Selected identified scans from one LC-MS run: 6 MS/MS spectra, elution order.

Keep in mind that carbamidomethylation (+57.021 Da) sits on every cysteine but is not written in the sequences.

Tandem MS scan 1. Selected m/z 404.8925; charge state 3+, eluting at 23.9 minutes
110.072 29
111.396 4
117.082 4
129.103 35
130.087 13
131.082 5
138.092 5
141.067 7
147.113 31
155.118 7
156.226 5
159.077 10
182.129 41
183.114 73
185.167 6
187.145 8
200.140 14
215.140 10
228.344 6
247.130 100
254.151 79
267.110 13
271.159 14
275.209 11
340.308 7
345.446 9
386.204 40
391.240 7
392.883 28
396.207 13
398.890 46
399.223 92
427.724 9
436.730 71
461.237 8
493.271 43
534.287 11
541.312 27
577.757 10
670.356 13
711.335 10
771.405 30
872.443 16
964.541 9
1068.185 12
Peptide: QVLTTEHEKK
Probability correct: 99%
Modifications: none; Precursor mass error: +3.8 ppm
Fragment assignments: 110.072 (immonium H), 129.103 (y1-H2O), 130.087 (y1-NH3), 147.113 (y1), 187.145 (int LT-CO), 200.140 (a2), 215.140 (int LT), 267.110 (int EH), 271.159 (y4++), 275.209 (y2), 386.204 (y6++), 396.207 (b7-H2O++), 398.890 (parent-H2O+++), 427.724 (y7-H2O++), 436.730 (y7++), 493.271 (y8++), 534.287 (y9-NH3++), 541.312 (y4), 670.356 (y5), 771.405 (y6), 872.443 (y7)

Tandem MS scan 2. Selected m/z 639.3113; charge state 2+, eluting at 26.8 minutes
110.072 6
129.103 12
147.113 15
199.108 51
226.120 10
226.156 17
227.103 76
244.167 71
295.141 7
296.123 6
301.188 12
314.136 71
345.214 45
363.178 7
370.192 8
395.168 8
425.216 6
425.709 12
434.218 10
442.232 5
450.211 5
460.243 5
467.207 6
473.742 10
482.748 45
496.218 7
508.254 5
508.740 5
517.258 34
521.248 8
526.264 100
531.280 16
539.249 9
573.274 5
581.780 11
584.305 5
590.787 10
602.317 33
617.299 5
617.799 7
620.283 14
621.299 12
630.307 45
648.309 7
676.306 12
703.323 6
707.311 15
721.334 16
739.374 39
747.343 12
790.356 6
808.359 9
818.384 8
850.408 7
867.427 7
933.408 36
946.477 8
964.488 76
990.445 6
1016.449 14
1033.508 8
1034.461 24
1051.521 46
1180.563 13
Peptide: PESPQHAADTPK
Probability correct: 99%
Modifications: none; Precursor mass error: +2.6 ppm
Fragment assignments: 110.072 (immonium H), 129.103 (y1-H2O), 147.113 (y1), 199.108 (a2), 226.120 (int PQ), 226.156 (y2-H2O), 227.103 (b2), 244.167 (y2), 296.123 (b3-H2O), 314.136 (b3), 345.214 (y3), 363.178 (int PQH), 370.192 (y7++), 395.168 (int HAAD), 425.216 (y8-H2O++), 425.709 (y8-NH3++), 434.218 (y8++), 442.232 (y4-H2O), 450.211 (int SPQH), 460.243 (y4), 467.207 (b9++), 473.742 (y9-H2O++), 482.748 (y9++), 517.258 (y10-H2O++), 526.264 (y10++), 531.280 (y5), 539.249 (b5), 581.780 (y11-H2O++), 584.305 (y6-H2O), 590.787 (y11++), 602.317 (y6), 620.283 (int PQHAAD), 630.307 (parent-H2O++), 648.309 (a6), 676.306 (b6), 739.374 (y7), 747.343 (b7), 818.384 (b8), 850.408 (y8-NH3), 933.408 (b9), 946.477 (y9-H2O), 964.488 (y9), 1016.449 (b10-H2O), 1033.508 (y10-H2O), 1034.461 (b10), 1051.521 (y10), 1180.563 (y11)

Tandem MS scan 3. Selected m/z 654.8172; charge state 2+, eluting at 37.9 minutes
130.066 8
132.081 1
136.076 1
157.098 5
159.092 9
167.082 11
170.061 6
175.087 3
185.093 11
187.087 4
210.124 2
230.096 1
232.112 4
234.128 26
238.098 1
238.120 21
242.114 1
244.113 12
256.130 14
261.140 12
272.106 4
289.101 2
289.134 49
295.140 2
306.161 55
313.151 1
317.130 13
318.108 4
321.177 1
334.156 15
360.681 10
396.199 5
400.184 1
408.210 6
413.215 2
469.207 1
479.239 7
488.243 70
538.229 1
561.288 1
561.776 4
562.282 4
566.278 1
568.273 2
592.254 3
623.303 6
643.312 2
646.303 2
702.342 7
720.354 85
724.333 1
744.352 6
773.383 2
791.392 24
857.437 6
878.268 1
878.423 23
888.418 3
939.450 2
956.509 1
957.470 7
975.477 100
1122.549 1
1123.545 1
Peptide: WFPSAPGSASSSK
Probability correct: 99%
Modifications: none; Precursor mass error: +4.0 ppm
Fragment assignments: 157.098 (int PS-CO), 159.092 (immonium W), 167.082 (int PS-H2O), 185.093 (int PS), 238.120 (int PSA-H2O), 242.114 (int PGS), 256.130 (int PSA), 306.161 (a2), 313.151 (int SAPG), 321.177 (y3), 334.156 (b2), 360.681 (y8++), 396.199 (y9++), 400.184 (int PGSAS), 408.210 (y4), 488.243 (y11++), 561.776 (y12++), 562.282 (y12++ M+1), 566.278 (y6), 623.303 (y7), 646.303 (parent-NH3++), 702.342 (y8-H2O), 720.354 (y8), 773.383 (y9-H2O), 791.392 (y9), 878.423 (y10), 957.470 (y11-H2O), 975.477 (y11), 1122.549 (y12), 1123.545 (y12 M+1)
Probable co-eluting peptide: WDM[Oxidation]ADNEQVLTTEHEK, 3+, precursor 654.62. Ions: 413.215 (y3), 744.352 (y6), 857.437 (y7), 956.509 (y8)

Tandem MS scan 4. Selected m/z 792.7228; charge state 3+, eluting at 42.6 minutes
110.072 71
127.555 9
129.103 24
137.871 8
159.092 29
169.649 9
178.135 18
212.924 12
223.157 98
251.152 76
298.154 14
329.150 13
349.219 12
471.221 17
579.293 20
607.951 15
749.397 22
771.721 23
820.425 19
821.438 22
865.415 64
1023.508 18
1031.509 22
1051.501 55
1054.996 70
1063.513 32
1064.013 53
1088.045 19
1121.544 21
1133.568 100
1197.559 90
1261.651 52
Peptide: HIQEAQSAWKDDFALNSM[Oxidation]LR
Probability correct: 90%
Modifications: oxidation on M18; Precursor mass error: +5.8 ppm
Fragment assignments: 110.072 (immonium H), 159.092 (immonium W), 223.157 (a2), 251.152 (b2), 579.293 (b5), 749.397 (y6), 820.425 (y7), 865.415 (b8), 1023.508 (a9), 1031.509 (y18-CH4SO++), 1051.501 (b9), 1054.996 (y18-NH3++), 1063.513 (y18++), 1064.013 (y18++ M+1), 1133.568 (y10-CH4SO), 1197.559 (y10), 1261.651 (y11-CH4SO)

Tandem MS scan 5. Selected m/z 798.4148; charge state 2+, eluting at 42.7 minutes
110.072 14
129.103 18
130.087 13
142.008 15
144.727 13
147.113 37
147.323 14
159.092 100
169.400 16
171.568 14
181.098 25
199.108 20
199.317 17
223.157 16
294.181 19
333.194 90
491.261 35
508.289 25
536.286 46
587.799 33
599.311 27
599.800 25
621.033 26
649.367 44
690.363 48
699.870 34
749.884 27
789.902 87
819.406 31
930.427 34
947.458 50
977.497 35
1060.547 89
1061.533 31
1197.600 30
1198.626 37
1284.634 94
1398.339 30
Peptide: PTLSHIQEAQSAWK
Probability correct: 99%
Modifications: none; Precursor mass error: +2.9 ppm
Fragment assignments: 110.072 (immonium H), 129.103 (y1-H2O), 130.087 (y1-NH3), 147.113 (y1), 159.092 (immonium W), 181.098 (b2-H2O), 199.108 (b2), 294.181 (b3-H2O), 333.194 (y2), 491.261 (y4), 508.289 (a5), 536.286 (b5), 587.799 (b11-H2O++), 599.311 (y10++), 649.367 (b6), 690.363 (y6), 749.884 (y13++), 789.902 (parent-NH3++), 819.406 (y7), 930.427 (y8-NH3), 947.458 (y8), 977.497 (b9), 1060.547 (y9), 1197.600 (y10), 1284.634 (y11)

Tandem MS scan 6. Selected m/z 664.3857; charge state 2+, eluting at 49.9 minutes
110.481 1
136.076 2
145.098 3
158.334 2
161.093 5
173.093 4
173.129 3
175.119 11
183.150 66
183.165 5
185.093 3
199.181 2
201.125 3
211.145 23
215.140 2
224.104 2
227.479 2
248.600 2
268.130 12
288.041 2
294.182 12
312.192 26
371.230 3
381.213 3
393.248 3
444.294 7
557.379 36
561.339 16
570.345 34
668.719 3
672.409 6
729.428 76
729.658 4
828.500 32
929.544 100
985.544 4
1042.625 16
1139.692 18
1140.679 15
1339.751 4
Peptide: TSPITVGDLGIVR
Probability correct: 99%
Modifications: none; Precursor mass error: +4.6 ppm
Fragment assignments: 161.093 (a2), 173.129 (int TV-CO), 175.119 (y1), 183.150 (int PI-CO), 185.093 (int SP), 201.125 (int TV), 211.145 (int PI), 215.140 (int IT), 268.130 (b3-H2O), 294.182 (int PIT-H2O), 312.192 (int PIT), 371.230 (int ITVG), 381.213 (b4-H2O), 444.294 (y4), 557.379 (y5), 561.339 (y11-H2O++), 570.345 (y11++), 672.409 (y6), 729.428 (y7), 828.500 (y8), 929.544 (y9), 1042.625 (y10), 1139.692 (y11)

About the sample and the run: Organism(s): Homo sapiens. The data were collected using HCD fragmentation.